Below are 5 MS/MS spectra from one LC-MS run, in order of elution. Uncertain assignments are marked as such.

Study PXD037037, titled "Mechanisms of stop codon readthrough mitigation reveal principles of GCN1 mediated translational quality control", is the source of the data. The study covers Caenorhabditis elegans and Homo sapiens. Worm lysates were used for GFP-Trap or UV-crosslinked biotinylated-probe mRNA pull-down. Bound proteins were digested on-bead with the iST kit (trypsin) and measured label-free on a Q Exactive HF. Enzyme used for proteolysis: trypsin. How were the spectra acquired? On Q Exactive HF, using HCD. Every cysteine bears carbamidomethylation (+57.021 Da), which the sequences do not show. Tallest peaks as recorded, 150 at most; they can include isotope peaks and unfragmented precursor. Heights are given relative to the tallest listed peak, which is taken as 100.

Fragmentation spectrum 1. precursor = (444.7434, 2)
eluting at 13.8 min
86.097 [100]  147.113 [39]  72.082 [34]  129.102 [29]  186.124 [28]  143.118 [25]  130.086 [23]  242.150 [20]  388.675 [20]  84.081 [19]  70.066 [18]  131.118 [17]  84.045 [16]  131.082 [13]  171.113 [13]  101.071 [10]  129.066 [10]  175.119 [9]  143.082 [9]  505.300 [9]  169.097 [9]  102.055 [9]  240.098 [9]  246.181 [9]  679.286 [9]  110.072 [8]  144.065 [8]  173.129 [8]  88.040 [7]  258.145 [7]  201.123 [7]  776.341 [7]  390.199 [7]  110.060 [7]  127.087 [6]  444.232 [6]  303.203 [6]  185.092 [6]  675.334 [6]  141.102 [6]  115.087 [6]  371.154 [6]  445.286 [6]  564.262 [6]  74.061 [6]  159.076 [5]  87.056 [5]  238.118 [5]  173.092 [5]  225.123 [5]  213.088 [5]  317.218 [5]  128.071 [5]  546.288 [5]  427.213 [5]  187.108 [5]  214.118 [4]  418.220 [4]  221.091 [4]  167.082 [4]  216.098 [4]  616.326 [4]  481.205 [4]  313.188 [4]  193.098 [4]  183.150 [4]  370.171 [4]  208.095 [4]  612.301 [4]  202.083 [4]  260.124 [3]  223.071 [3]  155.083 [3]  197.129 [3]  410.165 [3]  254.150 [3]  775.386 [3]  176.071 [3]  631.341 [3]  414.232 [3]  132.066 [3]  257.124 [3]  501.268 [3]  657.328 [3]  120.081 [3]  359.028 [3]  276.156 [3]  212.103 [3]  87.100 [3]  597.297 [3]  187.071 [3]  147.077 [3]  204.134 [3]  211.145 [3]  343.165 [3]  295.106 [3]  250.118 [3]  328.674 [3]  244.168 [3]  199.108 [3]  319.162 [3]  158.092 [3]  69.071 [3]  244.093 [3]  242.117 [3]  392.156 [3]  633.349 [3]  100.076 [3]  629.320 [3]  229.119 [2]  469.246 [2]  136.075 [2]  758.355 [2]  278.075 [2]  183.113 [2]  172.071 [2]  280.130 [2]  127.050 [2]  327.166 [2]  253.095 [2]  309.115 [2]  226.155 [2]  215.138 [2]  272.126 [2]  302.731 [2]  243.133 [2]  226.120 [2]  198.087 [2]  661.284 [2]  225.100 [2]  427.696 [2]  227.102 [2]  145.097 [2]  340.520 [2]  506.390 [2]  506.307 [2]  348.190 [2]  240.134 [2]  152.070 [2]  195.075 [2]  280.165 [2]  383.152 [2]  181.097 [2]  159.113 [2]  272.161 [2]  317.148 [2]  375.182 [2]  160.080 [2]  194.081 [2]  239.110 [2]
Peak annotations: 147.113 y1, 204.134 y2, 303.203 y3, 775.386 y9, 171.113 b2, 242.150 b3, 313.188 b4, 414.232 b5, 129.102 y1-H2O, 130.086 y1-NH3, 186.124 y2-H2O, 187.108 y2-NH3, 629.320 y7-H2O, 143.118 a2, 214.118 int. GVG, 272.126 int. DGV, 72.082 imm V, 74.061 imm T, 84.081 imm K-NH3, 86.097 imm L/I, 88.040 imm D, 87.100 imm L/I isotope
Proposed sequence: IGAATDGVGK [85%]
Calculated mass: 887.4712 Da
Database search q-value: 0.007
Observed mass: 887.472 Da
Stretches of unproven order: D6-G7
Probable second peptide in the scan: IPDSSAGDK [z=2] - 211.145 b2, 319.162 y3, 390.199 y4, 564.262 y6, 679.286 y7, 776.341 y8

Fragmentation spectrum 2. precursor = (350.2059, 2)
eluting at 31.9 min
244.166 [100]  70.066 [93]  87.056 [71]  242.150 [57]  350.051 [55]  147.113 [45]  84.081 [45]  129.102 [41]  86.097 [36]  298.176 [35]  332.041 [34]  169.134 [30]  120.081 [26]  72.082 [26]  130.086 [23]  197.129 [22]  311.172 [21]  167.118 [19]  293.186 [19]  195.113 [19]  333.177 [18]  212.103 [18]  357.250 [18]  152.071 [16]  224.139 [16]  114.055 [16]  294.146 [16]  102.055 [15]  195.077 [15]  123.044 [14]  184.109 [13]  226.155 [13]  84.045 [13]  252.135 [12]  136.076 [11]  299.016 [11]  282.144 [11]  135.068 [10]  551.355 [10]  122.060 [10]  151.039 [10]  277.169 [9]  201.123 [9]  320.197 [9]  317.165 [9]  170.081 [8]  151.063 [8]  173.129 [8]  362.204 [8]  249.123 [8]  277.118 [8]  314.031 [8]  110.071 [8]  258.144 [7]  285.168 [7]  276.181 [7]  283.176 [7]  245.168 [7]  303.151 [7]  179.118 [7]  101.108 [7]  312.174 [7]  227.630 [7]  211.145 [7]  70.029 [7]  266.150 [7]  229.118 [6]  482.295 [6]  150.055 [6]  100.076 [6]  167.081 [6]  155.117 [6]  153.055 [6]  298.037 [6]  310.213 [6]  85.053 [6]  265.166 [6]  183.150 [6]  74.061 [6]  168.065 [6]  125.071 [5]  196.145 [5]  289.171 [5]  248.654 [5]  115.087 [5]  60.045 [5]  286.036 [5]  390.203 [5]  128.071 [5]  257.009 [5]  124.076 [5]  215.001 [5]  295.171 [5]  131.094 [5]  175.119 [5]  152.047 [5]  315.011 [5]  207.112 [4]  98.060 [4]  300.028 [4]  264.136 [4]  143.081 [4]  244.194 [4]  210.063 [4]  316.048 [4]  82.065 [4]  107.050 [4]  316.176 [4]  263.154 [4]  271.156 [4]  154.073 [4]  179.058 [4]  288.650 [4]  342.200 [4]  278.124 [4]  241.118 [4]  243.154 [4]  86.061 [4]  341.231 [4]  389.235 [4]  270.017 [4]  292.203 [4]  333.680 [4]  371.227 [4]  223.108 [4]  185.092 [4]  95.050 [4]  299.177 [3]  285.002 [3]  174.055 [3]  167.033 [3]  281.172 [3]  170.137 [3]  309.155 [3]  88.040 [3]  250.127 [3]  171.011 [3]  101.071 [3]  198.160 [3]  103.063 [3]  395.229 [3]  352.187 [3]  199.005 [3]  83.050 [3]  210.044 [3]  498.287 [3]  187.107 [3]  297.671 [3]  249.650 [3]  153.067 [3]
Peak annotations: none made
Proposed sequence: no reliable match
Observed mass: 698.397 Da

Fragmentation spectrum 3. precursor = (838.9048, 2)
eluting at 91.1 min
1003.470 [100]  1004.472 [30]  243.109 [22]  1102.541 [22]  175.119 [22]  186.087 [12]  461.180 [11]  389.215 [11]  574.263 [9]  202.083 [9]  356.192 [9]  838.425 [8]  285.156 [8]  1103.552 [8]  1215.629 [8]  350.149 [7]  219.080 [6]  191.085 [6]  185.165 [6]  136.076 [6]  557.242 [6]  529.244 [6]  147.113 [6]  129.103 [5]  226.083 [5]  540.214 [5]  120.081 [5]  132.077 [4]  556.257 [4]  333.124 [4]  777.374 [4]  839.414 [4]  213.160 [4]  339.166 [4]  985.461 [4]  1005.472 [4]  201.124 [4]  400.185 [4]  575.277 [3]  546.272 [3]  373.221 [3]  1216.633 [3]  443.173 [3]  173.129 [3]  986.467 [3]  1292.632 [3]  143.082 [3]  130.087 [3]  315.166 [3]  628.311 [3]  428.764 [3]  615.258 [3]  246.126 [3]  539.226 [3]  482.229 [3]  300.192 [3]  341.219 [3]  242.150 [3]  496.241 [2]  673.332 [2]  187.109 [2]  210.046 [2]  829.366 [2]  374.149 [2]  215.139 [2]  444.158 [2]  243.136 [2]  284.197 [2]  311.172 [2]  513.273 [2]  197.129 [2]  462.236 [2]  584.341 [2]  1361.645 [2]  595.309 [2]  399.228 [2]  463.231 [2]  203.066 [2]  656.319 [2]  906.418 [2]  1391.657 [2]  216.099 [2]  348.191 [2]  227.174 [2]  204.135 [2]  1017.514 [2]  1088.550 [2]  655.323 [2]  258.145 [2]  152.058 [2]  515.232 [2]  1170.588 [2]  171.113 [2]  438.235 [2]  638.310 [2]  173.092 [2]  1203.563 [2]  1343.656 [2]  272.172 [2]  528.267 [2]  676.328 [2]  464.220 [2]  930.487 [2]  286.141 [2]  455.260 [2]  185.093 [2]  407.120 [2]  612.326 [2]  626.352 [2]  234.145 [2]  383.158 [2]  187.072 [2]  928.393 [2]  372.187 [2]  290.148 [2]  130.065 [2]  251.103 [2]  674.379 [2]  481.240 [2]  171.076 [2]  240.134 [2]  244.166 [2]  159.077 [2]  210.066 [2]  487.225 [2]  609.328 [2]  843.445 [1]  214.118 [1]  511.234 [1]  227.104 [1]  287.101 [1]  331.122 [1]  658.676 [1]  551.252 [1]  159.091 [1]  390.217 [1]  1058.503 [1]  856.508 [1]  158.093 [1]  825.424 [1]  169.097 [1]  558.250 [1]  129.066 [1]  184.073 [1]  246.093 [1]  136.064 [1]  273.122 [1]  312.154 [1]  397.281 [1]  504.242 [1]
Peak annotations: 175.119 y1, 290.148 y2, 389.215 y3, 504.242 y4, 575.277 y5, 676.328 y6, 777.374 y7, 906.418 y8, 1003.470 y9, 1102.541 y10, 1215.629 y11, 219.080 b2, 333.124 b3, 461.180 b4, 574.263 b5, 673.332 b6, 158.093 y1-NH3, 273.122 y2-NH3, 372.187 y3-NH3, 985.461 y9-H2O, 443.173 b4-H2O, 444.158 b4-NH3, 556.257 b5-H2O, 557.242 b5-NH3, 655.323 b6-H2O, 191.085 a2, 546.272 a5, 159.077 int. AD-CO, 173.092 int. TA, 185.165 int. LV-CO, 187.072 int. AD, 197.129 int. VP, 213.160 int. LV, 227.104 int. PE, 242.150 int. QL, 243.109 int. NQ, 286.141 int. ADV, 341.219 int. QLV, 356.192 int. NQL, 374.149 int. MNQ, 455.260 int. NQLV, 615.258 int. PETTAD, 390.217 y3 isotope, 558.250 b5-NH3 isotope, 986.467 y9-H2O isotope, 1004.472 y9 isotope, 1005.472 y9 2nd isotope, 1103.552 y10 isotope, 1216.633 y11 isotope
Proposed sequence: SMNQLVPETTADVDR at M+1 [90%]
Calculated mass: 1674.7883 Da
Observed mass: 1675.795 Da (M+1 peak)
Stretches of unproven order: S1-M2

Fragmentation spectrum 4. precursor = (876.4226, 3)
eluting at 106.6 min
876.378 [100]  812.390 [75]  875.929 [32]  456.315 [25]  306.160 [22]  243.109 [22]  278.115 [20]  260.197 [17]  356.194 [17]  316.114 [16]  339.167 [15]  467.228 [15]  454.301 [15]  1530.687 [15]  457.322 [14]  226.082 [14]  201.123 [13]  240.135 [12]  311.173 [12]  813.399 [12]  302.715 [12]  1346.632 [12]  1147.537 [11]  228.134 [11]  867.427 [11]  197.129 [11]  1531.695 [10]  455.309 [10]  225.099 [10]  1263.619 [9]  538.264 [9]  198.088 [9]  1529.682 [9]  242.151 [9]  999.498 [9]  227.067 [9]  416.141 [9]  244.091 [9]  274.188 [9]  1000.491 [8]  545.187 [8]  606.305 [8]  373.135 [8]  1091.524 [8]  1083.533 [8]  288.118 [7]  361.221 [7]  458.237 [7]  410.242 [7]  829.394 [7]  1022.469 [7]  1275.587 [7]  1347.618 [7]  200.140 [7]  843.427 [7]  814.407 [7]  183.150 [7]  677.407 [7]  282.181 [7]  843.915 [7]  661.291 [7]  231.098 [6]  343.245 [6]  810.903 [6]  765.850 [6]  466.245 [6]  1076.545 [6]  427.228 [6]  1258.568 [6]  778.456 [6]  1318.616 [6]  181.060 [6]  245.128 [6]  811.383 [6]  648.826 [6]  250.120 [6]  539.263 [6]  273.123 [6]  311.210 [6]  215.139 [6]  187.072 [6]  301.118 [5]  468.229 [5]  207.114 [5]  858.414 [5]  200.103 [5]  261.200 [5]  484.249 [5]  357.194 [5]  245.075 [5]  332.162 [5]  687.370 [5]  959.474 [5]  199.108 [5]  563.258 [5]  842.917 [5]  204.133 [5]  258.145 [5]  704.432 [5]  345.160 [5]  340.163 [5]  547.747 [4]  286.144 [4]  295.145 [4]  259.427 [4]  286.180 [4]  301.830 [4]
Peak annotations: none made
Proposed sequence: unidentified
Observed mass: 2626.246 Da

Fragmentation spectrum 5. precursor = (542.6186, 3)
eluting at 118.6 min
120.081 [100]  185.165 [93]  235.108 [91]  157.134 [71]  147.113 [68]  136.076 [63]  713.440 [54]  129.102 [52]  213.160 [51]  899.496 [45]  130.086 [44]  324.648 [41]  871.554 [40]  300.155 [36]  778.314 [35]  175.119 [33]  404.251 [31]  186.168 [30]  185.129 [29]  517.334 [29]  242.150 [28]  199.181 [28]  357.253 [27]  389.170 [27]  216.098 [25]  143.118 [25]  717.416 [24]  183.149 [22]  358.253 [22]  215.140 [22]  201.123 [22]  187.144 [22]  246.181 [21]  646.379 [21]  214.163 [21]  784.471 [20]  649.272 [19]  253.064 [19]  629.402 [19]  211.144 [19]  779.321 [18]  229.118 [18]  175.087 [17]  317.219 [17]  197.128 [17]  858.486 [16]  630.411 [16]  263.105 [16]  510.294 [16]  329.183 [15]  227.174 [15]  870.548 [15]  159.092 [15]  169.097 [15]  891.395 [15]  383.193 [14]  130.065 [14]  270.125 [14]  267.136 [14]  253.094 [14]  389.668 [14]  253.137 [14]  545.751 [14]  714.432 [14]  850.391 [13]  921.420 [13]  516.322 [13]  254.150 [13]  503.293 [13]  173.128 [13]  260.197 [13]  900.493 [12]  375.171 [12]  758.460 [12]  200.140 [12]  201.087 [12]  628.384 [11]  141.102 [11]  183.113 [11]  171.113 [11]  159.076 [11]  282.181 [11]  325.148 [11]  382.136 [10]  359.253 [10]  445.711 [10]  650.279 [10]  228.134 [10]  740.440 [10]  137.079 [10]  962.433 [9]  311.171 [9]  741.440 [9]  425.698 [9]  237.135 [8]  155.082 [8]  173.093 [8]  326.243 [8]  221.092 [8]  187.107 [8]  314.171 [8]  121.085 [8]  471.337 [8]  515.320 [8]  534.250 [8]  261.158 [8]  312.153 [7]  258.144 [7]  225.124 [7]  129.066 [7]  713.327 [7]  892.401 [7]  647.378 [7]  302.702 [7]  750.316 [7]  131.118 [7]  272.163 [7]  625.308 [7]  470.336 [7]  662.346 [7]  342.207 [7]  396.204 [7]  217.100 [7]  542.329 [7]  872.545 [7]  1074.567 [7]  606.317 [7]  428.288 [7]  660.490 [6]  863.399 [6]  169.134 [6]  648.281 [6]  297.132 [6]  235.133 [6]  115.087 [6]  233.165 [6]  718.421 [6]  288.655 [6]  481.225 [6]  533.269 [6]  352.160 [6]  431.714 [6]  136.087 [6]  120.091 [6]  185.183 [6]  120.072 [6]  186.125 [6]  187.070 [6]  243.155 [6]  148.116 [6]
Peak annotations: none made
Proposed sequence: not identified
Observed mass: 1624.834 Da
Several fragments fit a peptide of similar m/z: QWVHDELAELSAVK [z=3] - 147.113 y1, 246.181 y2, 317.219 y3, 404.251 y4, 517.334 y5, 646.379 y6, 717.416 y7, 1074.567 y10